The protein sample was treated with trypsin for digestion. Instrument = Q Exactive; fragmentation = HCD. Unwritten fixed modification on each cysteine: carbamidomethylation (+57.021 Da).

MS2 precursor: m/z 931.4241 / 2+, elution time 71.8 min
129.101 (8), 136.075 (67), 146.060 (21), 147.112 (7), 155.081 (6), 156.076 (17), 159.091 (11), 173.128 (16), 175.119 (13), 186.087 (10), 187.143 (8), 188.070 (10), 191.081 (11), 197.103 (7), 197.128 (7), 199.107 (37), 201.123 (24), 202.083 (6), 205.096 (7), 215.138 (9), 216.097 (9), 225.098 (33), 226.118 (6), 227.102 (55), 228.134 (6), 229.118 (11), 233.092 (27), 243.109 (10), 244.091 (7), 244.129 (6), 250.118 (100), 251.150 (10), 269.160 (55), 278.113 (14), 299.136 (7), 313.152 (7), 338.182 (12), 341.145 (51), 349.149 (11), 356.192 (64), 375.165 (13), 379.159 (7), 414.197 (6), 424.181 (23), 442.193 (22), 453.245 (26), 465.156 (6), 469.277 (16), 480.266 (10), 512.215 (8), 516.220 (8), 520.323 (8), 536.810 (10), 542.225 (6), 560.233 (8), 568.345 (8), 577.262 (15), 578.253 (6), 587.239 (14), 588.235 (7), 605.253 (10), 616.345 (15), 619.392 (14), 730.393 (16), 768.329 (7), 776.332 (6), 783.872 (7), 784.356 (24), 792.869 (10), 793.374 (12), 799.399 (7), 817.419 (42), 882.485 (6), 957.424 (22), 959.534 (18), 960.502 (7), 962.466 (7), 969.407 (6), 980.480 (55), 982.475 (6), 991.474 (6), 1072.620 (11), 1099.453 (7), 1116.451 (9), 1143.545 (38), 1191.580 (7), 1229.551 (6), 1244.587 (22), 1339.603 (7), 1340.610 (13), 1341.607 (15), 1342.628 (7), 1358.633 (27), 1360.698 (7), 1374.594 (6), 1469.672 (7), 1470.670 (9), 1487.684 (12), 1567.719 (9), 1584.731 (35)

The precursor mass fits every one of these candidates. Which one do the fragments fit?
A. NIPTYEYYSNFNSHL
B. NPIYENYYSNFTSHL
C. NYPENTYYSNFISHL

C

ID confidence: almost certain, 99%
Labelled peaks: 269.160 is y2 +HL, 356.192 is y3 +S, 469.277 is y4 +I, 616.345 is y5 +F, 730.393 is y6 +N, 817.419 is y7 +S, 980.480 is y8 +Y, 1143.545 is y9 +Y, 1244.587 is y10 +T, 1358.633 is y11 +N, 1487.684 is y12 +E, 1584.731 is y13 +P, 792.869 is y13^2+, 278.113 is b2 +NY, 375.165 is b3 +P, 251.150 is y2-H2O, 338.182 is y3-H2O, 962.466 is y8-H2O, 1341.607 is y11-NH3, 1469.672 is y12-H2O, 1567.719 is y13-NH3, 783.872 is y13-H2O^2+, 784.356 is y13-NH3^2+, 250.118 is a2, 173.128 is int IS-CO, 197.103 is int SH-CO, 199.107 is int PE-CO, 201.123 is int IS, 202.083 is int SN, 216.097 is int NT, 225.098 is int SH, 227.102 is int PE, 244.091 is int EN, 341.145 is int PEN, 349.149 is int SNF, 379.159 is int NTY, 442.193 is int PENT, 512.215 is int YSNF, 542.225 is int NTYY, 605.253 is int PENTY, 136.075 is immonium Y, 793.374 is y13^2+ isotope, 1470.670 is y12-H2O isotope